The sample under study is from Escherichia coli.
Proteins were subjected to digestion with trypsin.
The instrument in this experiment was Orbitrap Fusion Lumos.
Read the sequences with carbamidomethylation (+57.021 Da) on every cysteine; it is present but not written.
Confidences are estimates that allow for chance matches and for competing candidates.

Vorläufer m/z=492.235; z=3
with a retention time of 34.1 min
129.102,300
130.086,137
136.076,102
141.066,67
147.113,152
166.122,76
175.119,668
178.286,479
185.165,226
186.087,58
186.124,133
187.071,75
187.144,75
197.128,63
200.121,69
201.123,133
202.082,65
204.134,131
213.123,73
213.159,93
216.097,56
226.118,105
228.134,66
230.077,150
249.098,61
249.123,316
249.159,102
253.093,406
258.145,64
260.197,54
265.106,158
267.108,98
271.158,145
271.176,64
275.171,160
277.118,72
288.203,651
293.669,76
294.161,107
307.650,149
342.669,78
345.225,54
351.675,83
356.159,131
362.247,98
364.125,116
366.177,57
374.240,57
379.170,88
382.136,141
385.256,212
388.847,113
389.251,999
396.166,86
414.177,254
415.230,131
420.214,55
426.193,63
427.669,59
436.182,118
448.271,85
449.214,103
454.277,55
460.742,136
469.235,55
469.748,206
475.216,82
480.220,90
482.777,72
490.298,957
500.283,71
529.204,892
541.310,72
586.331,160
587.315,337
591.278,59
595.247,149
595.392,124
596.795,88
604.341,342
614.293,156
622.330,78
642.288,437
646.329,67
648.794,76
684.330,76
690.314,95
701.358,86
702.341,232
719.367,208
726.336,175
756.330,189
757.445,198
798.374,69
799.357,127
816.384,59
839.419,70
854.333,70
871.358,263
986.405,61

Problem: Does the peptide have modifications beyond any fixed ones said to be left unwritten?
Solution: No reportable modification.

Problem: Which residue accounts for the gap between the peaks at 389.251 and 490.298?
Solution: The peaks are 101.047 apart, matching threonine (T) with residue mass 101.048.

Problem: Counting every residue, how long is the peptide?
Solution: 12 residues.

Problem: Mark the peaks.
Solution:
ion	m/z
y1+ +R	175.119
y2+ +I	288.203
y3+ +T	389.251
y4+ +T	490.298
y5+ +N	604.341
y6+ +D	719.367
b2+ +FE	277.118
b3+ +H	414.177
b4+ +D	529.204
b4++	265.106
b5+ +I	642.288
b6+ +N	756.330
b7+ +D	871.358
b7++	436.182
y2-NH3+	271.176
y3-H2O++	186.124
y5-H2O+	586.331
y5-NH3+	587.315
y5-H2O++	293.669
y5-NH3++	294.161
y6-H2O+	701.358
y6-NH3+	702.341
y6-NH3++	351.675
y7-NH3+	816.384
y10-NH3++	591.278
b3-H2O+	396.166
b7-NH3+	854.333
b7-NH3++	427.669
a2+	249.123
a5+	614.293
int ND-CO	202.082
int NT	216.097
int IN	228.134
int ND	230.077
int EH-H2O	249.098
int HD	253.093
int EH	267.108
int EHD-H2O	364.125
int HDI	366.177
int EHD	382.136
int HDIN	480.220

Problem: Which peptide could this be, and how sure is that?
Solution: FEHDINDNTTIR
Chance of being right: 0.99

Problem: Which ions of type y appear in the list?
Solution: y1, y2, y3, y4, y5 and y6.

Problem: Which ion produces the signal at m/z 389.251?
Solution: m/z 389.251 represents y3+, namely the last 3 residues (TIR), charge 1+.

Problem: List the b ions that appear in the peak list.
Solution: b2, b3, b4, b5, b6 and b7.